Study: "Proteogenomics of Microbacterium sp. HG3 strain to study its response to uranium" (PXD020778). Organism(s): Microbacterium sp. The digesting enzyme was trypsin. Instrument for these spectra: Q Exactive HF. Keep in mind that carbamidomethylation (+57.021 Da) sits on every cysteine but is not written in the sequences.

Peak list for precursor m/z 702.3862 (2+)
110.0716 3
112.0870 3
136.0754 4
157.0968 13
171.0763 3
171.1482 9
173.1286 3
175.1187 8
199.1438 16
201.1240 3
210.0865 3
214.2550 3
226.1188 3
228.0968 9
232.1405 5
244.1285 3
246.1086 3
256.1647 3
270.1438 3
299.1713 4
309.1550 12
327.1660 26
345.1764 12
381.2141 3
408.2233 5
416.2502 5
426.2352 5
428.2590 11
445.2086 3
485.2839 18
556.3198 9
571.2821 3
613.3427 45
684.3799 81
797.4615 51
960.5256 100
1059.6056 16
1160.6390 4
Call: VGSTVYIAGAGPVGR (99%)
PTMs: none
Chemical formula: C62H102N18O19
Precursor error: +0.7 ppm
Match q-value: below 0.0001
Precursor neutral mass: 1402.758 Da
What each peak is:
175.1187: y1
232.1405: y2
428.2590: y4
485.2839: y5
556.3198: y6
613.3427: y7
684.3799: y8
797.4615: y9
960.5256: y10
1160.6390: y12
157.0968: b2
244.1285: b3
345.1764: b4
226.1188: b3-18
327.1660: b4-18
426.2352: b5-18
173.1286: int(TV-28)
201.1240: int(TV)
228.0968: int(GST-18)
246.1086: int(GST)
112.0870: immonium R-17
136.0754: immonium Y